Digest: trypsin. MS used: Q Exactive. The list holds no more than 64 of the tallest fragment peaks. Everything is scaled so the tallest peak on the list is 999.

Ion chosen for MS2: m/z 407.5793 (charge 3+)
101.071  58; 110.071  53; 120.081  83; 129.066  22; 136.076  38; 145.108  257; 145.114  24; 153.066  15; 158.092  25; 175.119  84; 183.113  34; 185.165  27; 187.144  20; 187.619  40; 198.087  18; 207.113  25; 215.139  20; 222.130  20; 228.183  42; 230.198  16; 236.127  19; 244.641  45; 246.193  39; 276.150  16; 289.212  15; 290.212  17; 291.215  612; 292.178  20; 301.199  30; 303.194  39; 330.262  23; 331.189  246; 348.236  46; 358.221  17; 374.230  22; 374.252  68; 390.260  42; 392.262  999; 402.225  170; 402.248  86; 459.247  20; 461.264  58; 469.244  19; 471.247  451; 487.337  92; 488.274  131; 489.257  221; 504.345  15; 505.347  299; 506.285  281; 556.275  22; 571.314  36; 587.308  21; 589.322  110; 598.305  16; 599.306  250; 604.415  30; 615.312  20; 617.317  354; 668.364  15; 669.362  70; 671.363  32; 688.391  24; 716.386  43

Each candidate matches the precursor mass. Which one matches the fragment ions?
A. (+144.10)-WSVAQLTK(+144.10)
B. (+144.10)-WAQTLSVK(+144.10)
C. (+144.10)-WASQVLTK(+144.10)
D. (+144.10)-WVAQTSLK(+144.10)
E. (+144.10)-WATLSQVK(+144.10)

The answer is C. How many b and y ions match? 5 for A, 3 for B, 9 for C, 2 for D and 4 for E.

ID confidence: 0.99
What each peak is: immonium Q = 101.071, intact tag = 145.108, int LT-CO = 187.144, int LT = 215.139, y1 = 291.215, a1 = 303.194, b1 = 331.189, a2 = 374.230, y2-H2O = 374.252, y2 = 392.262, b2 = 402.225, a3 = 461.264, b3-H2O = 471.247, y3-H2O = 487.337, b3 = 489.257, y3 = 505.347, a4 = 589.322, b4-H2O = 599.306, y4 = 604.415, b4 = 617.317, a5 = 688.391, b5 = 716.386